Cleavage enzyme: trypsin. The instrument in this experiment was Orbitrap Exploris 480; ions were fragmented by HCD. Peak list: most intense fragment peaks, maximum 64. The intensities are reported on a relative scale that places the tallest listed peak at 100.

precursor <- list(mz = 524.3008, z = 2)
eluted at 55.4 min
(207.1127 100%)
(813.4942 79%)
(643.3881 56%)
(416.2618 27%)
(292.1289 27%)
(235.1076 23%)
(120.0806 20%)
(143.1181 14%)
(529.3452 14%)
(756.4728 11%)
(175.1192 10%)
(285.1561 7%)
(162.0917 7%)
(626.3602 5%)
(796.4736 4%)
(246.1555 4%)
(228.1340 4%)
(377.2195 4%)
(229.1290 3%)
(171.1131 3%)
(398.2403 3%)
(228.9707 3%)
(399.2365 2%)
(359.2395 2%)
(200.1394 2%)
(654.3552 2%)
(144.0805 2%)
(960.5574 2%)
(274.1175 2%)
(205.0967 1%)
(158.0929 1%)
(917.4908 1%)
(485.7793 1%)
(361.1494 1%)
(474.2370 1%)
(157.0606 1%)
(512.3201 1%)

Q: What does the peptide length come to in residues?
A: 10 residues.

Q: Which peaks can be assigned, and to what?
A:
175.1192 y1
246.1555 y2
359.2395 y3
416.2618 y4
529.3452 y5
643.3881 y6
756.4728 y7
813.4942 y8
960.5574 y9
235.1076 b2
292.1289 b3
158.0929 y1-NH3
229.1290 y2-NH3
399.2365 y4-NH3
512.3201 y5-NH3
626.3602 y6-NH3
796.4736 y8-NH3
274.1175 b3-H2O
207.1127 a2
143.1181 GI-CO internal
171.1131 GI internal
200.1394 IN-CO internal
205.0967 FG internal
228.1340 IN internal
285.1561 GIN internal
398.2403 GINL internal
120.0806 immonium F

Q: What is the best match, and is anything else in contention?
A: SFGINLGLAR
Confidence in the match: 0.99

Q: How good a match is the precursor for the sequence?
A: Error -0.2 ppm vs. calculated m/z 524.3009.

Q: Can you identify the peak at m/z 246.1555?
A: m/z 246.1555 corresponds to y2, i.e. the last 2 residues (AR), charge 1+.

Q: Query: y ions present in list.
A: y1, y2, y3, y4, y5, y6, y7, y8 and y9.